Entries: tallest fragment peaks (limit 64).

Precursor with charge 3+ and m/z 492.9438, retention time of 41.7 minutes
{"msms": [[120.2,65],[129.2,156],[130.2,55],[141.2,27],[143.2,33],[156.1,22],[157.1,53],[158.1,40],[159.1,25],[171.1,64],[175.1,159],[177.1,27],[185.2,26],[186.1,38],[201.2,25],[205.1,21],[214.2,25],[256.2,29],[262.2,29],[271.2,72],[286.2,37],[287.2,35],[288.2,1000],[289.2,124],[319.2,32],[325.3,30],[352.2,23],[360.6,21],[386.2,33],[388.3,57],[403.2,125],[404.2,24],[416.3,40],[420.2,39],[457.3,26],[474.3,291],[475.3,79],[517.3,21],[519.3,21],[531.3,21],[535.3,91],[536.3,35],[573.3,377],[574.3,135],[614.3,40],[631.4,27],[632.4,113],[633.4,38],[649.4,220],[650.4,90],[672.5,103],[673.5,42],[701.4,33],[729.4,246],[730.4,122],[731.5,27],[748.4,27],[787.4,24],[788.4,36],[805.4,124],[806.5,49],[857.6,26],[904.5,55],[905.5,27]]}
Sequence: KTTGFNVGVVADLR
Match confidence: high
Elemental formula: C65H109N19O20 | Precursor mass error: -0.0 ppm | Cleavages seen: 10 of 13 | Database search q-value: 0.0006 | Protein: Outer membrane protein beta-barrel domain-containing protein (BB050_01152, A0AAC9D0P6) | Protein positions: 70-83 | Order taken from the database: K1-G4
Identified fragments:
288.2: y2
573.3: y5
474.3: y4
729.4: y7
649.4: b6
175.1: y1
574.3: y5 isotope
403.2: y3
805.4: b8
632.4: b6-17
672.5: y6
535.3: b5
650.4: b6 isotope
475.3: y4 isotope
271.2: y2-17
120.2: F immonium
388.3: b4
904.5: b9
806.5: b8 isotope
673.5: y6 isotope
633.4: b6-17 isotope
386.2: y3-17
905.5: b9 isotope
748.4: b7
787.4: b8-18
404.2: y3 isotope
517.3: b5-18

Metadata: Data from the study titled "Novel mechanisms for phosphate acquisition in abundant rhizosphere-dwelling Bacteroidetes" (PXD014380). Origin (species): Flavobacterium sp. 316. The study asks how rhizosphere Flavobacterium acquire phosphorus. The model strain Flavobacterium johnsoniae DSM2064 was grown in triplicate cultures in minimal medium with replete or deplete phosphate, and proteins were analysed by label-free shotgun proteomics. Conditions of this sample: strain: DSM2064 (UW101); treatment: phosphate deplete; dose: 50 µM KH2PO4; medium: Minimal A medium with glucose. Proteolysis was carried out with trypsin. MS instrument: Orbitrap Fusion ETD. Low-resolution MS/MS; allow 0.5 m/z on fragment masses.